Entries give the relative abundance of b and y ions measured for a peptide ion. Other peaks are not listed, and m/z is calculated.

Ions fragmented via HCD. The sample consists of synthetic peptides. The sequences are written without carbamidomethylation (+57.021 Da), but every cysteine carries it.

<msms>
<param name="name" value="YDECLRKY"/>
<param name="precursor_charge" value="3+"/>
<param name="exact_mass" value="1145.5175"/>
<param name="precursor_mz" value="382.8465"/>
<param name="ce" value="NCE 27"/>
<moz>182.081 279.098 290.184 310.176 370.200 434.721 466.277 483.229 492.234 579.361 739.392</moz>
<rel_int>75 30 30 30 209 269 60 60 1000 90 119</rel_int>
<annotation>"y1" "b2" "y4++" "y2" "y5++" "y6++" "y3" "b7++" "y7++" "y4" "y5"</annotation>
</msms>

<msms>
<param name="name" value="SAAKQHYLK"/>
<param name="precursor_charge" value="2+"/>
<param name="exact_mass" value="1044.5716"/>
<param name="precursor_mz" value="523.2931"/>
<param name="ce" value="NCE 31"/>
<moz>147.113 159.076 230.114 260.197 312.167 393.698 408.740 423.260 444.259 450.240 479.777 486.267 560.319 623.326 688.378 786.389 816.473 887.510 899.473</moz>
<rel_int>1000 350 70 380 180 240 130 200 510 70 160 50 90 240 360 280 230 410 310</rel_int>
<annotation>"y1" "b2" "b3" "y2" "b6++" "b7++" "y6++" "y3" "y7++" "b8++" "y8++" "b5" "y4" "b6" "y5" "b7" "y6" "y7" "b8"</annotation>
</msms>

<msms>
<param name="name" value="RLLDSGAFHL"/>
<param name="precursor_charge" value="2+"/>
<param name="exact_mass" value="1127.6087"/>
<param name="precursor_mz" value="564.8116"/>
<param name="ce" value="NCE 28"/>
<moz>269.161 416.229 498.303 499.264 631.320 642.357 713.394 860.462</moz>
<rel_int>364 61 167 470 91 30 227 1000</rel_int>
<annotation>"y2" "y3" "b4" "b9++" "y6" "b6" "b7" "b8"</annotation>
</msms>

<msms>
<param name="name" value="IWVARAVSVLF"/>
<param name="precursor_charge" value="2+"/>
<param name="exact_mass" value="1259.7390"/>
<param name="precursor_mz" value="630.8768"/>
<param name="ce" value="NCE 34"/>
<moz>166.086 279.170 300.171 399.239 442.261 626.377 697.414 796.483 862.515 883.515 961.583 982.583 1095.667 1147.662</moz>
<rel_int>410 390 310 50 40 70 90 180 140 460 460 1000 210 50</rel_int>
<annotation>"y1" "y2" "b2" "b3" "b8++" "b5" "b6" "b7" "y8" "b8" "y9" "b9" "b10" "y10"</annotation>
</msms>

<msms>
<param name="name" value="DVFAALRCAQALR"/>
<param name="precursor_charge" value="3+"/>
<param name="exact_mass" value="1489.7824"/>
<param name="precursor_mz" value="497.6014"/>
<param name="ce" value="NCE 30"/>
<moz>175.119 215.103 359.240 362.171 437.737 494.279 529.798 565.317 638.851 718.366</moz>
<rel_int>60 100 20 30 20 70 230 420 1000 20</rel_int>
<annotation>"y1" "b2" "y3" "b3" "y7++" "y8++" "y9++" "y10++" "y11++" "y6"</annotation>
</msms>

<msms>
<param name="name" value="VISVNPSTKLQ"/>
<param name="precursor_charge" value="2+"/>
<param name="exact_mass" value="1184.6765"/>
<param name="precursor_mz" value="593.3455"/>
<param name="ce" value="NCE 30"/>
<moz>147.076 213.160 260.160 300.192 337.198 388.255 394.219 513.303 673.388 787.431 886.499 926.531 973.531 1039.615</moz>
<rel_int>1000 290 60 160 30 30 30 70 330 230 40 50 270 60</rel_int>
<annotation>"y1" "b2" "y2" "b3" "y6++" "y3" "y7++" "b5" "y6" "y7" "y8" "b9" "y9" "b10"</annotation>
</msms>

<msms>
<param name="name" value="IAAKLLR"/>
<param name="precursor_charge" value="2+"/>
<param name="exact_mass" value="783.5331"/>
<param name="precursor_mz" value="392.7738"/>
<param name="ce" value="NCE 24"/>
<moz>175.119 185.128 256.166 265.195 288.203 300.713 336.232 384.261 401.287 497.345 529.382 600.419 610.429 671.456</moz>
<rel_int>60 350 50 60 60 410 1000 40 260 20 200 670 10 360</rel_int>
<annotation>"y1" "b2" "b3" "y4++" "y2" "y5++" "y6++" "b4" "y3" "b5" "y4" "y5" "b6" "y6"</annotation>
</msms>

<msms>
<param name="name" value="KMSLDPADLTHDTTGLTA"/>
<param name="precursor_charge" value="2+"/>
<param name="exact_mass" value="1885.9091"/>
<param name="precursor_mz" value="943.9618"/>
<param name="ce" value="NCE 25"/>
<moz>191.103 260.143 347.175 460.259 462.256 563.304 575.286 662.814 713.338 743.376 763.861 792.372 814.394 815.389 848.914 858.403 879.914 899.438 916.437 971.487 1029.521 1072.534 1144.548 1209.593 1312.638 1324.620 1427.665</moz>
<rel_int>100 60 30 80 30 60 950 80 120 80 190 380 30 140 1000 140 30 730 130 70 90 90 50 60 330 40 40</rel_int>
<annotation>"y2" "b2" "b3" "b4" "y5" "y6" "b5" "b12++" "b13++" "b7" "b14++" "b15++" "y16++" "y8" "b16++" "b8" "y17++" "b17++" "y9" "b9" "y10" "b10" "y11" "b11" "y13" "b12" "y14"</annotation>
</msms>

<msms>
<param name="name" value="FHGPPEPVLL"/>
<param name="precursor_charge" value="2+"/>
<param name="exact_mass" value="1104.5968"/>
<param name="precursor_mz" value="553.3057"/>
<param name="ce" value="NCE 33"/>
<moz>132.102 245.186 268.634 285.135 333.156 342.156 381.682 431.216 439.209 441.307 487.758 536.262 665.304 762.357 861.425 974.509</moz>
<rel_int>190 680 60 120 70 60 540 60 40 70 20 60 760 60 1000 110</rel_int>
<annotation>"y1" "y2" "b5++" "b2" "b6++" "b3" "b7++" "b8++" "b4" "y4" "b9++" "b5" "b6" "b7" "b8" "b9"</annotation>
</msms>

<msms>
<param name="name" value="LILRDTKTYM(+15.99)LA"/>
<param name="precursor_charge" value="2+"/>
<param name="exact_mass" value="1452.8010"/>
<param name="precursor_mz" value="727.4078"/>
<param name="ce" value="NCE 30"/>
<moz>203.139 227.175 350.174 496.361 513.238 552.824 611.388 626.342 682.884 712.435 840.530 941.578 1104.641</moz>
<rel_int>428 571 714 143 286 286 571 714 1000 286 857 428 571</rel_int>
<annotation>"y2" "b2" "y3" "b4" "y4" "b9++" "b5" "b10++" "b11++" "b6" "b7" "b8" "b9"</annotation>
</msms>